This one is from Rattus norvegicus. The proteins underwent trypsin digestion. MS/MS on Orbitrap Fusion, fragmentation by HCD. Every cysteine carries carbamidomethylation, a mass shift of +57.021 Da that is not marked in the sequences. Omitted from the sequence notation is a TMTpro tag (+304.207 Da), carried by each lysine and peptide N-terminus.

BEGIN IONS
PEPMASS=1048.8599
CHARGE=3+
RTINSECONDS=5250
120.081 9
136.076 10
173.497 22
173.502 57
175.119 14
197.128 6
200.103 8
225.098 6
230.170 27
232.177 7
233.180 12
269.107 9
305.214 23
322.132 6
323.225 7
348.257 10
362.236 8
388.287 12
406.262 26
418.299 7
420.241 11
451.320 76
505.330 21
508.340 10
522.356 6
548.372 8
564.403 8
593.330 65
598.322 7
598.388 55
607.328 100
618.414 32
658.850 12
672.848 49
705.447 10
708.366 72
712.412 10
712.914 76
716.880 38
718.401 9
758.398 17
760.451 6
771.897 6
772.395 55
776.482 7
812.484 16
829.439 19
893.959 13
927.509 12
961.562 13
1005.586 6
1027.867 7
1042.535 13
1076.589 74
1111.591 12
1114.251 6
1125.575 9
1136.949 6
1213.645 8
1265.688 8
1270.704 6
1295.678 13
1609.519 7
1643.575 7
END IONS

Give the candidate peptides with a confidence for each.
  TVLSANADHMAQIEGLM(ox)DDVDFK (confidence 0.90)

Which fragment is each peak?
120.081: imm(F) | 200.103: internal-AQ | 269.107: internal-HM | 305.214: intact tag | 406.262: b1 | 451.320: y1 | 505.330: b2 | 598.322: b9-H2O^2 | 598.388: y2 | 607.328: b9^2 | 618.414: b3 | 672.848: b10^2 | 705.447: b4 | 708.366: b11^2 | 772.395: b12^2 | 776.482: b5 | 812.484: y4 | 927.509: y5 | 961.562: b7 | 1042.535: y6 | 1076.589: b8 | 1125.575: y7-CH4SO | 1213.645: b9 | 1295.678: y9-CH4SO

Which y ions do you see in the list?
y1, y2, y4, y5 and y6.

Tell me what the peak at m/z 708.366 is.
m/z 708.366, ion b11^2, the first 11 residues (TVLSANADHMA), charge 2+.

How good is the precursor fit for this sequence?
Theory gives m/z 1048.8661; the error is then -5.9 ppm.